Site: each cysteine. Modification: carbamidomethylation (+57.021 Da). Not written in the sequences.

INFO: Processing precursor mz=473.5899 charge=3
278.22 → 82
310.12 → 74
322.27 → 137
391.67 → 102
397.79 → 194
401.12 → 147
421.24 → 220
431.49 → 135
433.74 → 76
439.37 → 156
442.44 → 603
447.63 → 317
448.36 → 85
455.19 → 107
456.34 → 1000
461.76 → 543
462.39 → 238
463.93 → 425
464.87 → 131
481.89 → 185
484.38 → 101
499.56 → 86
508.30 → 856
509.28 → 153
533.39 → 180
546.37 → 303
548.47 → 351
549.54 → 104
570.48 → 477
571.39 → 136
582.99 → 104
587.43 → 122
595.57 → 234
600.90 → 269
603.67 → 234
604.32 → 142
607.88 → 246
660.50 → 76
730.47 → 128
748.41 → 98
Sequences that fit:
1. VLLHGNNYSVFR: near certain, 99%
Molecular formula: C65H99N19O17
Share of listed intensity explained: 30%
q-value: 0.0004
Order taken from the database: L3-N7, F11-R12
Peak assignments:
* 322.27 = y(2)
* 421.24 = y(3)
* 456.34 = b(8)^2
* 508.30 = y(4)
* 509.28 = y(4) iso1
* 603.67 = y(10)^2
* 660.50 = y(11)^2
* 748.41 = b(7)

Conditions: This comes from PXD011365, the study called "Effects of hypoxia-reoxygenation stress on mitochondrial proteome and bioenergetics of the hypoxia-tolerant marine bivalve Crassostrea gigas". The sample was obtained from Magallana gigas. Conditions of this sample: material: gill mitochondria; extract: phosphoprotein-enriched mitochondrial proteins. Protein digestion was performed with trypsin. Expect fragment mass errors of up to 0.5 m/z.